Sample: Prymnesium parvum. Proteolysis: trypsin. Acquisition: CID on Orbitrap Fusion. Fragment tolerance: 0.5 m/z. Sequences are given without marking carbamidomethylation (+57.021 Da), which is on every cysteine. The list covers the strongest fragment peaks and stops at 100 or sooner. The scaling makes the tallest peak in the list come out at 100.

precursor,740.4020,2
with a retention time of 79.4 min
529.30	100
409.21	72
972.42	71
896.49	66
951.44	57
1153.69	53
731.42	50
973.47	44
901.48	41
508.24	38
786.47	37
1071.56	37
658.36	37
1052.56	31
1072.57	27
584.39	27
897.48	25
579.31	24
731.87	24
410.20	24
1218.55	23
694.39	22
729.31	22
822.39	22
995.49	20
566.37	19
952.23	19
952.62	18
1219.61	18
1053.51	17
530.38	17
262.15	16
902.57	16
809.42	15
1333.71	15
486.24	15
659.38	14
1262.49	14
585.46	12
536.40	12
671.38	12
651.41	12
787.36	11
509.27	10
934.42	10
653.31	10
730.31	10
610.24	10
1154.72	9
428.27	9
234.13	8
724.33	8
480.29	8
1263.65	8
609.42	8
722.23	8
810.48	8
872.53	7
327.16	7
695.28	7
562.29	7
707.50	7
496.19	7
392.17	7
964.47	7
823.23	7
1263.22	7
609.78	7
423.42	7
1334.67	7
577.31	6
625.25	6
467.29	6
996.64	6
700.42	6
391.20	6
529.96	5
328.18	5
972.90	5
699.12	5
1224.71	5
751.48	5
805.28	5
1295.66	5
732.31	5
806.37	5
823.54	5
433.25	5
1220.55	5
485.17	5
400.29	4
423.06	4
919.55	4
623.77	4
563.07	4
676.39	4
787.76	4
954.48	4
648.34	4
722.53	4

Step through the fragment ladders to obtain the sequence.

The precursor has m/z 740.4020 and charge 2+, which gives a neutral mass of 1478.789 Da.

y-ion series, C-terminus onward, starting at 19.018 (water plus a proton):
y 423.42: +404.40 = an unresolved gap
y 536.40: +112.98 = L/I
y 651.41: +115.01 = D
y 809.42: +158.01 = maybe A + S, or G + T; order not shown
y 896.49: +87.07 = S
y 995.49: +99.00 = V
y 1052.56: +57.07 = G
y 1153.69: +101.13 = T
y 1224.71: +71.02 = A
y 1295.66: +70.95 = A
Difference between MH+ and the last y ion: 184.14 = maybe A + L/I, or P + S; order not shown

From a start of one proton (1.007), the b ions read from the N-terminal end:
b 327.16: +326.15 = tentatively Y + Y
b 428.27: +101.11 = T
b 485.17: +56.90 = G
b 584.39: +99.22 = V
b 671.38: +86.99 = S
b 1333.71: +662.33 = an unresolved gap
Delta (MH+ - H2O - last b): 128.08 = K/Q

Given the precursor mass, the b ion at 1333.71 and the y ion at 423.42 break bonds that are 276.33 apart: maybe E + F, or E + M(+15.99), or L/I + Y; order not shown

These singly charged ions give only part of the sequence: {184.14}AATGVS{158.01}DL{276.33}(K/Q). Leu and Ile weigh the same, so both are written L.

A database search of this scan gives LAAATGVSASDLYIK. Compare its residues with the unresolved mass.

- LA: calculated 184.121, observed 184.14
- AS: calculated 158.069, observed 158.01
- YI: calculated 276.147, observed 276.33
The whole peptide comes to 1478.798 Da, against 1478.789 measured.

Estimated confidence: 99%
Peaks accounted for:
ion	m/z
b4	327.16
a5	400.29
y3	423.42
b5	428.27
b6-H2O	467.29
b6	485.17
y4	536.40
b7-H2O	566.37
y11++	577.31
b7	584.39
b7 iso1	585.46
y13++	648.34
y5	651.41
b8-H2O	653.31
b8	671.38
b9-H2O	724.33
precursor-H2O++	731.42
y7	809.42
y7 iso1	810.48
y8	896.49
y8 iso1	897.48
y9	995.49
y9 iso1	996.64
y10	1052.56
y10 iso1	1053.51
y11	1153.69
y11 iso1	1154.72
y12	1224.71
y13	1295.66
b14	1333.71
b14 iso1	1334.67